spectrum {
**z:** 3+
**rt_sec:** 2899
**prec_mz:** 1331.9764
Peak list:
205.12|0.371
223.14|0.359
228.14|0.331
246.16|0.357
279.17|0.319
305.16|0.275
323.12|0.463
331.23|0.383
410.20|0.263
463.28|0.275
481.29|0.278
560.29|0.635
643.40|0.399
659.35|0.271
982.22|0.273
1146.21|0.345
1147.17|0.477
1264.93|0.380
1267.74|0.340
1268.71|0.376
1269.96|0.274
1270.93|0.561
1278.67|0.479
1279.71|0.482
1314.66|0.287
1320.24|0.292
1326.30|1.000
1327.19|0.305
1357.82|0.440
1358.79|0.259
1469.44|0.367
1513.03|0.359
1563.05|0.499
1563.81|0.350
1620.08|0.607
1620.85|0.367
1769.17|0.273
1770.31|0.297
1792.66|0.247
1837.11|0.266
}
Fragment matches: y12 1278.67; y23 2+ 1267.74; y29 2+ 1563.05; y33 2+ 1792.66; b3 +NAH 323.12; b4 +S 410.20; b5 +A 481.29; b3-H2O 305.16; b5-H2O 463.28; prec-H2O 3+ 1326.30; y12 isotope 1279.71
Putative IDs: {"NAHSATTWSGQYVGGAEARINTQW(+15.99)LLTSGTTEANAWK": "25%", "anything else": "75%"}
Observed mass: 3992.907 Da

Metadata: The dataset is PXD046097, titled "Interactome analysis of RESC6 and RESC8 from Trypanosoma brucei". The sample is from Trypanosoma brucei. Sample conditions: strain: procyclic form 29-13; material: mitochondrial extract; extract: streptavidin pulldown of biotinylated proteins; genotype: RESC6-TurboID, RESC14 RNAi. The protease used was trypsin. Instrument: Orbitrap Fusion Lumos; fragmentation: HCD. MS2 resolution: low (0.5 m/z tolerance).